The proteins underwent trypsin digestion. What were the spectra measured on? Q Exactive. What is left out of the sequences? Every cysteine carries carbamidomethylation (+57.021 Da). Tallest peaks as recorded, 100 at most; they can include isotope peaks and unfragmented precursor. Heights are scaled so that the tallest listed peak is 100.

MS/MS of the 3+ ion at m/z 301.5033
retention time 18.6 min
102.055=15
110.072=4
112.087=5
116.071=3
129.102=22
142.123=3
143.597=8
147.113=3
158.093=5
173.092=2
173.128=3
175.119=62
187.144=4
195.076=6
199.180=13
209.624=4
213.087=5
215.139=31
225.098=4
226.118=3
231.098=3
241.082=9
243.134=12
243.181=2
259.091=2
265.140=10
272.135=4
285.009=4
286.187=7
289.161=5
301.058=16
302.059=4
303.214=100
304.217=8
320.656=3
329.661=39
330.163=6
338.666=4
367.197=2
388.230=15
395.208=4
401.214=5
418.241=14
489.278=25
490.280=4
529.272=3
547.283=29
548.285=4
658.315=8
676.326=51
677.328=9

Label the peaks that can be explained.
immonium E (102.06), immonium R-NH3 (112.09), y2-NH3++ (143.60), y1-NH3 (158.09), y1 (175.12), a2 (199.18), y3++ (209.62), internal IE-CO (215.14), internal EE-CO (231.10), internal EE-H2O (241.08), internal IE (243.13), internal EE (259.09), y4-H2O++ (265.14), y2-NH3 (286.19), y2 (303.21), y2 13C (304.22), y5-H2O++ (329.66), y5-H2O++ 13C (330.16), y5++ (338.67), y6++ (395.21), y3-NH3 (401.21), y3 (418.24), y4-H2O (529.27), y4 (547.28), y4 13C (548.29), y5-H2O (658.32), y5 (676.33), y5 13C (677.33)

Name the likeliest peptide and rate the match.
{"IIEEDKR": "very strong, 99%"}

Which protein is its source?
Rieske domain-containing protein (Synpcc7942_2035, Q31LK4), residues 281 to 287 (other genes whose proteins hold it: 1).

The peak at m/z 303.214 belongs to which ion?
For m/z 303.214, the assignment is y2: the last 2 residues (KR), charge 1+.

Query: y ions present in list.
y1, y2, y3, y4, y5 and y6.